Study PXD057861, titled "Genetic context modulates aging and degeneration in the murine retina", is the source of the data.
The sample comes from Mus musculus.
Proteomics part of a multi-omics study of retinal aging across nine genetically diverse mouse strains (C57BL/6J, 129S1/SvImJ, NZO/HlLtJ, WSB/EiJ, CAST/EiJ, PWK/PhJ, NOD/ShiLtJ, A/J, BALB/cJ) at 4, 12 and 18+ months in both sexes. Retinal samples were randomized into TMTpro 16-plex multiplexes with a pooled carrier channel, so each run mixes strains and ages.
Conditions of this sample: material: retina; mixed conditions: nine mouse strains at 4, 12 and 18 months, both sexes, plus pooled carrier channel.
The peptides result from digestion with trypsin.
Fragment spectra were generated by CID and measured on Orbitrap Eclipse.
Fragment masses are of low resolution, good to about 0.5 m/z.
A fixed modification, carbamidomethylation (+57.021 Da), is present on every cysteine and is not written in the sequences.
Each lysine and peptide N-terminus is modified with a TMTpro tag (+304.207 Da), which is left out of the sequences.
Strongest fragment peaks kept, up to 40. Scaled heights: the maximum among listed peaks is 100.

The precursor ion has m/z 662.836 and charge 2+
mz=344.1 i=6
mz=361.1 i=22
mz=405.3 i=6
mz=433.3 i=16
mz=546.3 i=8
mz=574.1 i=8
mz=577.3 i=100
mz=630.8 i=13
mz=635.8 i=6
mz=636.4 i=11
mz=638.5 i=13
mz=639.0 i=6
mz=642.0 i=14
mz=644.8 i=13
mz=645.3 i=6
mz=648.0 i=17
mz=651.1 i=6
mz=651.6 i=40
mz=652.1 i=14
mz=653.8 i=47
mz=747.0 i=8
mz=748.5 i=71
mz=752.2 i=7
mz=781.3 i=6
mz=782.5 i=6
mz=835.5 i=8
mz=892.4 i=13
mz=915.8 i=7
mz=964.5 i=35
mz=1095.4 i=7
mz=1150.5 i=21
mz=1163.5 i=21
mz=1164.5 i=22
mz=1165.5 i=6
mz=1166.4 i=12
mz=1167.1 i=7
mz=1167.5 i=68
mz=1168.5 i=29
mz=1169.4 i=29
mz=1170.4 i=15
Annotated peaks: 344.1 y3-NH3; 361.1 y3; 405.3 a1; 433.3 b1; 546.3 b2; 577.3 y5; 653.8 prec-H2O^2; 748.5 b4; 835.5 b5; 892.4 y8; 964.5 b6; 1150.5 b8
Proposed peptide: QLSDSEGER - near certain, 99%
Elemental formula: C47[13C]7H90N14[15N]2O22
Matched intensity: 46%
Bonds covered: 6 of 8
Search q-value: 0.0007
Source protein: Rootletin (Crocc, Q8CJ40)
Location: 556-564
Protein's organism: Mus musculus
Measured neutral mass: 1323.657 Da
Order not fixed by the main ion series: S3-D4, G7-E8